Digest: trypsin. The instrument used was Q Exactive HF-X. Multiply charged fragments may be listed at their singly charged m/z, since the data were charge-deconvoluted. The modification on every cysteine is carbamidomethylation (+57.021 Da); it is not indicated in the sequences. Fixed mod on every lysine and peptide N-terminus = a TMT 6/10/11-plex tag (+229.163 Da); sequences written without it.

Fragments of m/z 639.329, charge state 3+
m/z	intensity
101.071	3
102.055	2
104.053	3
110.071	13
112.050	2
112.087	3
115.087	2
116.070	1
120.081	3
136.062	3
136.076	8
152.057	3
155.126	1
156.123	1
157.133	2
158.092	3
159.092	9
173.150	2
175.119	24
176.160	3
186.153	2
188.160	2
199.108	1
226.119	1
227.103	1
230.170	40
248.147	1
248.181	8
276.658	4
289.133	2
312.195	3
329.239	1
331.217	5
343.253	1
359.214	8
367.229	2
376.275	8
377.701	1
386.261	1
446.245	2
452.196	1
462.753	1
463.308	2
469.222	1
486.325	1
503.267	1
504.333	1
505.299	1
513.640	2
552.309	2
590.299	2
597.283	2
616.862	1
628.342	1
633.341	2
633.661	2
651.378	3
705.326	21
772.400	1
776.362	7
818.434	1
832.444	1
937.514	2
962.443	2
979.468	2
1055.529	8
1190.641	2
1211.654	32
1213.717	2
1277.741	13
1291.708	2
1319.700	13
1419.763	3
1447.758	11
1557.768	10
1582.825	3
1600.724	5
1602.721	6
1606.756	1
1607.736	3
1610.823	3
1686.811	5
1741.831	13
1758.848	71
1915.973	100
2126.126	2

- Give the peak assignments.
  y1 +R: 175.119
y3 +YM: 469.222
y4 +Q: 597.283
y7 +AWK: 1211.654
y11: 1557.768
b1 +E: 359.214
b2 +S: 446.245
b3 +G: 503.267
b4 +S: 590.299
b5 +D: 705.326
b6 +A: 776.362
b7 +W: 962.443
b8 +K: 1319.700
b9 +Q: 1447.758
b10 +Y: 1610.823
y1-NH3: 158.092
y2-NH3: 289.133
y3-NH3: 452.196
y5-NH3: 937.514
a1: 331.217
a8: 1291.708
a9: 1419.763
a10: 1582.825
precursor-NH3+++: 633.661
precursor: 1915.973
imm(Q): 101.071
imm(E): 102.055
imm(M): 104.053
imm(R-NH3): 112.087
imm(Y): 136.076
imm(W): 159.092
cleaved tag: 230.170

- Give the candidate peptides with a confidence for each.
  ESGSDAWKQYMR
Posterior probability: 99%

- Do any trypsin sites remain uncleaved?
  1, on the C-terminal side of K8.

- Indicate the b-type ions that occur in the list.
  b1, b2, b3, b4, b5, b6, b7, b8, b9 and b10.

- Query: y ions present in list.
  y1, y3, y4, y7 and y11.

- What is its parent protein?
  Alpha-aminoadipic semialdehyde dehydrogenase (ALDH7A1, P49419), residues 507 to 518.